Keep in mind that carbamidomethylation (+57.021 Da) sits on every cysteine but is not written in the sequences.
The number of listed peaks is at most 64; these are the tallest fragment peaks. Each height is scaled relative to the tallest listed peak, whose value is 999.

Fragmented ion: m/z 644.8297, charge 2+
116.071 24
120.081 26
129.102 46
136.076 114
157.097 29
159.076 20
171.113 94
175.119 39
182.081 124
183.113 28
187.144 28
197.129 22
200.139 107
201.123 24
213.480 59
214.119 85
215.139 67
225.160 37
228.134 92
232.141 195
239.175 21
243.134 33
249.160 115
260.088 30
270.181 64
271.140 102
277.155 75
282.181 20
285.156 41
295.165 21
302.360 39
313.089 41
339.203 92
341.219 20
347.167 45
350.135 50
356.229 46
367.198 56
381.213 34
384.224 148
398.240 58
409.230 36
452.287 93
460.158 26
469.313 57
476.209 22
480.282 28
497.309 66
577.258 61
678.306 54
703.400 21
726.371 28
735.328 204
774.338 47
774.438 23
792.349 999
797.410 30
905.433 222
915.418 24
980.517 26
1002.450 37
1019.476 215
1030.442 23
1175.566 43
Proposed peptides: {"LGVNLGGTTEDGR": "99%"}
Modifications: none
Elemental formula: C52H89N17O21
Error: +2.3 ppm
Matched intensity: 68%
Bonds covered: 12 of 12
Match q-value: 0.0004
Measured neutral mass: 1287.645 Da
Residues whose order the peaks leave open: none
Peak annotations:
116.071 24 none
120.081 26 none
129.102 46 int(GV-CO)
136.076 114 none
157.097 29 int(GV)
159.076 20 int(GT)
171.113 94 b2
175.119 39 y1
182.081 124 none
183.113 28 none
187.144 28 none
197.129 22 none
200.139 107 int(NL-CO)
201.123 24 none
213.480 59 none
214.119 85 int(VN)
215.139 67 none
225.160 37 none
228.134 92 int(NL)
232.141 195 y2
239.175 21 none
243.134 33 none
249.160 115 none
260.088 30 none
270.181 64 b3
271.140 102 int(GVN)
277.155 75 none
282.181 20 none
285.156 41 int(NLG)
295.165 21 none
302.360 39 none
313.089 41 none
339.203 92 none
341.219 20 none
347.167 45 y3
350.135 50 none
356.229 46 a4
367.198 56 b4-NH3
381.213 34 none
384.224 148 b4
398.240 58 none
409.230 36 none
452.287 93 none
460.158 26 none
469.313 57 a5
476.209 22 y4
480.282 28 b5-NH3
497.309 66 b5
577.258 61 y5
678.306 54 y6
703.400 21 none
726.371 28 none
735.328 204 y7
774.338 47 y8-H2O
774.438 23 none
792.349 999 y8
797.410 30 none
905.433 222 y9
915.418 24 none
980.517 26 none
1002.450 37 y10-NH3
1019.476 215 y10
1030.442 23 none
1175.566 43 y12

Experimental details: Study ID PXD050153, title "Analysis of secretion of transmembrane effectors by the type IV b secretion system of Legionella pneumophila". Material from Legionella pneumophila was analysed. The peptides come from proteins digested with trypsin. Fragmentation by HCD; spectra measured on Q Exactive.